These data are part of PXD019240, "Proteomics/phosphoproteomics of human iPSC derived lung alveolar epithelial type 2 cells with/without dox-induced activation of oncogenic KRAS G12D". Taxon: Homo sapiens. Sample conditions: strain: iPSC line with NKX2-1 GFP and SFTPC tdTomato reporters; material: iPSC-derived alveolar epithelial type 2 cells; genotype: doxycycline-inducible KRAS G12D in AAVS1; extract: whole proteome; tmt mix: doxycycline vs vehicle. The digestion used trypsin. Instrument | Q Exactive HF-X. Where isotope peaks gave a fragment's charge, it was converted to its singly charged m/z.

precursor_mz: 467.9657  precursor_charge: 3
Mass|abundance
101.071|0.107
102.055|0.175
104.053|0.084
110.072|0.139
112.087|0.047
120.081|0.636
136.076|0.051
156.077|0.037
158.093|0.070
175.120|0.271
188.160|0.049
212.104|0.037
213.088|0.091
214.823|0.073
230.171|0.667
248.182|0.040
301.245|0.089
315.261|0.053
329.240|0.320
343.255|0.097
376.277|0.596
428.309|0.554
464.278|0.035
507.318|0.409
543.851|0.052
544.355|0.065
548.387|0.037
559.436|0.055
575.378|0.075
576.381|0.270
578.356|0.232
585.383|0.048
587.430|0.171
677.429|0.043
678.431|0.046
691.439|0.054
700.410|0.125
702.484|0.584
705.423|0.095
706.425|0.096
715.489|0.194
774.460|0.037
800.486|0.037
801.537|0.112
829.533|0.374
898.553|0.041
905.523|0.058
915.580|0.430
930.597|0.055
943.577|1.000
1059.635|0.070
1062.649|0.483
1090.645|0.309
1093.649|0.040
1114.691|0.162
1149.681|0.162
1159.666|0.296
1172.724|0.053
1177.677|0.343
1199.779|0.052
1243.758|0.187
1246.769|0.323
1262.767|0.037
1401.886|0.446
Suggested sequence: [+229.1629]-LEIDGK[+229.1629]LR
ID confidence: 90%
Modified residues: a TMT 6/10/11-plex tag on the N-terminus and a TMT 6/10/11-plex tag on K6; Formula: C57[13C]8H114N14[15N]2O17; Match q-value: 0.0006; Protein: Kinesin-like protein KIF7 (KIF7, Q2M1P5); Organism: Homo sapiens; Neutral mass: 1400.875 Da; Stretches of unproven order: G5-K6
Labelled peaks: 102.055: imm E, 112.087: imm R-NH3, 158.093: y1-NH3, 175.120: y1, 230.171: cleaved tag, 315.261: a1, 343.255: b1, 585.383: b3, 700.410: b4, 702.484: y4, 800.486: y5-NH3, 930.597: y6, 1059.635: y7, 1114.691: b6, 1401.886: p